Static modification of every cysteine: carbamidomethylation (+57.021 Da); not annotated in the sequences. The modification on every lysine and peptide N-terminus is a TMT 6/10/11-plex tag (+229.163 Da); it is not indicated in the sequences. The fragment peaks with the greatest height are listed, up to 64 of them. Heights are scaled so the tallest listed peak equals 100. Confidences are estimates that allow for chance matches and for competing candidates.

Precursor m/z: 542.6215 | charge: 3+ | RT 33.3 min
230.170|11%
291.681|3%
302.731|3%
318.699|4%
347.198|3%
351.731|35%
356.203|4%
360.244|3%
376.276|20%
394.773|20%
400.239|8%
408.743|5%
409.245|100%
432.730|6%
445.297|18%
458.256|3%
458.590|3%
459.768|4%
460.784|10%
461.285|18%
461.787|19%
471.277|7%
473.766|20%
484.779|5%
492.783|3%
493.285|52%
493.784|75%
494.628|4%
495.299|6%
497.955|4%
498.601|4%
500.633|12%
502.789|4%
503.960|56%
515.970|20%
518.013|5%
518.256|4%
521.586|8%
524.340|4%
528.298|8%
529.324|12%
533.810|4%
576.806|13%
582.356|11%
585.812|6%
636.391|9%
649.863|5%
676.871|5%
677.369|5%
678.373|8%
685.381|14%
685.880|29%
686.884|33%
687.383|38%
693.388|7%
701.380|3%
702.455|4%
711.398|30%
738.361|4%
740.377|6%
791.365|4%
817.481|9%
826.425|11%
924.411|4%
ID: KDDEHS(+79.97)K
Confidence: confident
Mods: phosphorylation on S6
Molecular formula: C58[13C]12H116N14[15N]3O24P
Calculated monoisotopic mass: 1624.8430 Da
Error: -0.2 ppm
Matched intensity: 35%
Bond coverage: 4 of 6
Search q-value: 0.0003
Protein: Uncharacterized protein (PF3D7_0723400, Q8IBL9)
Residues: 87-93
Taxon: Plasmodium falciparum
Measured neutral mass: 1624.843 Da
Residues whose order the peaks leave open: K1-D2, H5-S6
Identified fragments: 230.170 is intact tag; 291.681 is y3-H3PO4++; 351.731 is b2++; 356.203 is y4-H3PO4++; 376.276 is y1+; 400.239 is b3-H2O++; 409.245 is b3++; 445.297 is y2-H3PO4+; 473.766 is b4++; 576.806 is b6-H3PO4++; 582.356 is y3-H3PO4+; 702.455 is b2+; 711.398 is y4-H3PO4+; 791.365 is y4-H2O+; 817.481 is b3+; 826.425 is y5-H3PO4+; 924.411 is y5+

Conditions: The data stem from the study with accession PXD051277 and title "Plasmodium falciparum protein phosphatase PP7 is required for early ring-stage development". The sample was obtained from Plasmodium falciparum 3D7. Protease: trypsin. Fragmentation by CID; spectra measured on Orbitrap Eclipse.